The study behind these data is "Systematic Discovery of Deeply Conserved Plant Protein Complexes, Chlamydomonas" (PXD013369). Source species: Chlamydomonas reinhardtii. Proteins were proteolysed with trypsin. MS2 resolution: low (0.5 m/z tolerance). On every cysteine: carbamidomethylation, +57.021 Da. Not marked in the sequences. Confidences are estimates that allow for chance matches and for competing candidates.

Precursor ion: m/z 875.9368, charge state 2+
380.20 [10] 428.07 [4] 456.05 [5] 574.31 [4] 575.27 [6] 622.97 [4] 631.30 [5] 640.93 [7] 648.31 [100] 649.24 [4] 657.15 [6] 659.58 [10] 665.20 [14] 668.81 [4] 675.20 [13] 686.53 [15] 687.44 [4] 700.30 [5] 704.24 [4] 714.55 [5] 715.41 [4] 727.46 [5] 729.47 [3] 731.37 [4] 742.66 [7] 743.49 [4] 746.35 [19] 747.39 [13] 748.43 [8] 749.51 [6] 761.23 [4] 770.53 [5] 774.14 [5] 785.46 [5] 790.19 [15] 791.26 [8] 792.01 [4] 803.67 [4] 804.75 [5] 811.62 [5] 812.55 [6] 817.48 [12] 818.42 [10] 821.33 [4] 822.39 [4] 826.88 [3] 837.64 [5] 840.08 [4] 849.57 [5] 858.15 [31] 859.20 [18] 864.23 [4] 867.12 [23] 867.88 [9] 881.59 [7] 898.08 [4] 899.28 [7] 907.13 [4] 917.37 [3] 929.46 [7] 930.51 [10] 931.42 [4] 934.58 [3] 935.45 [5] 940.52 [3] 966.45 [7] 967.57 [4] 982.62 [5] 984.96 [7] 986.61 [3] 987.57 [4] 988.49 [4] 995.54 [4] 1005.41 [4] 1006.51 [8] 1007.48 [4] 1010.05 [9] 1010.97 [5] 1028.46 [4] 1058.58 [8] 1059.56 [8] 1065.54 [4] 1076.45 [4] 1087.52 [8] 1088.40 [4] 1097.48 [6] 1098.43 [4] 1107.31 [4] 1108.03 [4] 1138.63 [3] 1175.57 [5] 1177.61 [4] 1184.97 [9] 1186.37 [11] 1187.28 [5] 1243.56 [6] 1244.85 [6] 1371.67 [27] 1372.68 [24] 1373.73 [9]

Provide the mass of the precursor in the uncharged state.
First m/z − 1.00728, then × 2: 1749.859 Da.

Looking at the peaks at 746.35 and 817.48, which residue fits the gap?
Delta = 71.13; match: alanine (A) (residue mass 71.04).

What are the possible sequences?
GAESYGQQLAATNDVVK
Confidence in the match: 99%

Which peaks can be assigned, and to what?
| m/z | ion |
|---|---|
| 867.12 | precursor-H2O^2 |
| 746.35 | y7 |
| 665.20 | a7 |
| 675.20 | b7-H2O |
| 817.48 | y8 |
| 930.51 | y9 |
| 1058.58 | y10 |
| 1243.56 | y12 |
| 1005.41 | b10 |
| 988.49 | b10-NH3 |
| 931.42 | y9 iso1 |
| 821.33 | b8 |
| 574.31 | y5 |
| 1177.61 | b12 |
| 1076.45 | b11 |
| 917.37 | b9-NH3 |

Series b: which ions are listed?
b8, b10, b11 and b12.

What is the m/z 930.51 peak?
Peak m/z 930.51 -> y9: the last 9 residues (LAATNDVVK), charge 1+.